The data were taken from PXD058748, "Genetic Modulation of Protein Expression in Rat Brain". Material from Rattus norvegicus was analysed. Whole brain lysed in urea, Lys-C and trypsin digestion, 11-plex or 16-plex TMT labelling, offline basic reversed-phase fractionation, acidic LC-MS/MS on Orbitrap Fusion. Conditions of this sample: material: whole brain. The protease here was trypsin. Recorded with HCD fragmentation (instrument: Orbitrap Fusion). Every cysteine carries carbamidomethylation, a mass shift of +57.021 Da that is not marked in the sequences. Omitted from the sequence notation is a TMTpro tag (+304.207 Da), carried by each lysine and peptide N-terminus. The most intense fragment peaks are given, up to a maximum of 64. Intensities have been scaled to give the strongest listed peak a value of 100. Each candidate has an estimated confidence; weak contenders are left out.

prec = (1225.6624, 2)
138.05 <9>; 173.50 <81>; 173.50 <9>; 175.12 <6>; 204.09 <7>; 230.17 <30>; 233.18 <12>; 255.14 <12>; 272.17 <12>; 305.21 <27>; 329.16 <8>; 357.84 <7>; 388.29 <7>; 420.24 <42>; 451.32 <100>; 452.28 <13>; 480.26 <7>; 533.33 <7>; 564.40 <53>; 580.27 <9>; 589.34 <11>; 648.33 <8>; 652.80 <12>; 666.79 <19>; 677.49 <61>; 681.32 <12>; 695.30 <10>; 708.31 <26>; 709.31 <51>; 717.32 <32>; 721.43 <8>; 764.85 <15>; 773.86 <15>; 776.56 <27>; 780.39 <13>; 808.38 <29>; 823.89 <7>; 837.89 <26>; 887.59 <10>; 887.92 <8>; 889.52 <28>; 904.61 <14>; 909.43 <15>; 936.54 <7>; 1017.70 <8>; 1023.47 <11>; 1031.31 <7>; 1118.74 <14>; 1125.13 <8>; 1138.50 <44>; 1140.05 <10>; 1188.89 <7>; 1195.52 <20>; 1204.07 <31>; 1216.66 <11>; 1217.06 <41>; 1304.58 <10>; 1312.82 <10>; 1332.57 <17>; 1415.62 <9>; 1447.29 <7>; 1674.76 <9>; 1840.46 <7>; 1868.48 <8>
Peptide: DCEVTNDGHTIQVILK [99%]
Molecular formula: C93[13C]14H178N24[15N]4O34S; Monoisotopic mass: 2449.3132 Da; Error: -1.2 ppm; Explained intensity: 63%; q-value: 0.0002; Protein match: Carbonic anhydrase-related protein (Ca8, Q5PPN4); Protein's organism: Rattus norvegicus
Annotation:
cleaved tag	305.21
b1	420.24
y1	451.32
int(HTIQ)	480.26
y2	564.40
b2	580.27
b9 2+	666.79
y3	677.49
a3	681.32
b10-H2O 2+	708.31
b3	709.31
b10 2+	717.32
b11-H2O 2+	764.85
b11 2+	773.86
y4	776.56
a4	780.39
b4	808.38
b12 2+	837.89
y5-NH3	887.59
y5	904.61
b5	909.43
y6	1017.70
b6	1023.47
y7	1118.74
b7	1138.50
b8	1195.52
precursor-H2O 2+	1216.66
a9	1304.58
y9	1312.82
b9	1332.57
b10-H2O	1415.62
b12	1674.76